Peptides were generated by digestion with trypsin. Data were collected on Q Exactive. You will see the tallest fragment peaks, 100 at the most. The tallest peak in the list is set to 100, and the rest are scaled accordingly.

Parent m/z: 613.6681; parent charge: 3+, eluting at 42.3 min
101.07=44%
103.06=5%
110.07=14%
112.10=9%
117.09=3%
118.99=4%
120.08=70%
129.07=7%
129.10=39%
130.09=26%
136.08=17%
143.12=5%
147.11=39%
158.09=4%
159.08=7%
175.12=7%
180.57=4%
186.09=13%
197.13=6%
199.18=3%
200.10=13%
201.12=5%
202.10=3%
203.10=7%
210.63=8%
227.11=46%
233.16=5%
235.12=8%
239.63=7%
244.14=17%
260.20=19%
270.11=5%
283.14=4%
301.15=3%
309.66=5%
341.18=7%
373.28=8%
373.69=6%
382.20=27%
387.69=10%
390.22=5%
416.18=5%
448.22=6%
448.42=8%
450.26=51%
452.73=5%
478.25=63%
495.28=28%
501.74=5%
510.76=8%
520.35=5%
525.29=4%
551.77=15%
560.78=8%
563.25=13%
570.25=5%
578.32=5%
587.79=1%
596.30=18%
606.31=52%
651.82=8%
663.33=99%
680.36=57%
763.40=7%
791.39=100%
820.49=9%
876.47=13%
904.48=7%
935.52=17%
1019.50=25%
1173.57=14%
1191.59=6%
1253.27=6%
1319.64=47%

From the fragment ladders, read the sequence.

The precursor sits at m/z 613.6681 with charge 3+, so the neutral mass is 1837.982 Da.

y ladder as read from the C-terminus, with water plus a proton (19.018) as the base:
y1 147.11: +128.09 = K
y2 260.20: +113.09 = L/I
y3 373.28: +113.08 = L/I
y4 520.35: +147.07 = F
y ion 820.49: +300.14 = a gap consistent with H + Y, or N + W
y ion 935.52: +115.03 = D
Beyond the last y ion, up to the whole peptide (MH+): 903.47 = a gap, left open

b ions read from the N-terminal end; the starting point is a proton (1.007):
b2 244.14: +243.13 = a gap consistent with D + K, or R + S
b4 478.25: +234.11 = a gap consistent with A + Y, or F + S, or H + P
b5 606.31: +128.06 = Q
b6 663.33: +57.02 = G
b7 791.39: +128.06 = Q
b8 904.48: +113.09 = L/I
b9 1019.50: +115.02 = D
b11 1191.59: +172.09 = a gap consistent with A + T
b12 1319.64: +128.05 = Q

These singly charged ions give only part of the sequence: [243.13][234.11]QGQLD[172.09]QFLLK. I and L are not distinguished.

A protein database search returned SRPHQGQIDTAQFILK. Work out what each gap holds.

- SR: calculated 243.133, observed 243.13
- PH: calculated 234.112, observed 234.11
- TA: calculated 172.085, observed 172.09
The peptide's calculated mass is 1837.980 Da.

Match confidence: secure
Peaks accounted for: 101.07: imm(Q), 110.07: imm(H), 120.08: imm(F), 129.10: y1-H2O, 130.09: y1-NH3, 147.11: y1, 158.09: internal QG-CO, 186.09: internal QG, 200.10: internal AQ, 227.11: b2-NH3, 235.12: internal PH, 239.63: b4 2+, 244.14: b2, 260.20: y2, 283.14: internal TAQ-H2O, 301.15: internal TAQ, 373.28: y3, 387.69: b7-NH3 2+, 416.18: internal DTAQ, 448.22: internal TAQF, 450.26: a4, 452.73: b8 2+, 478.25: b4, 501.74: b9-NH3 2+, 520.35: y4, 551.77: b10-H2O 2+, 560.78: b10 2+, 578.32: a5, 596.30: b11 2+, 606.31: b5, 651.82: b12-NH3 2+, 663.33: b6, 763.40: a7, 791.39: b7, 820.49: y7, 876.47: y15 2+, 904.48: b8, 935.52: y8, 1019.50: b9, 1173.57: b11-H2O, 1191.59: b11, 1319.64: b12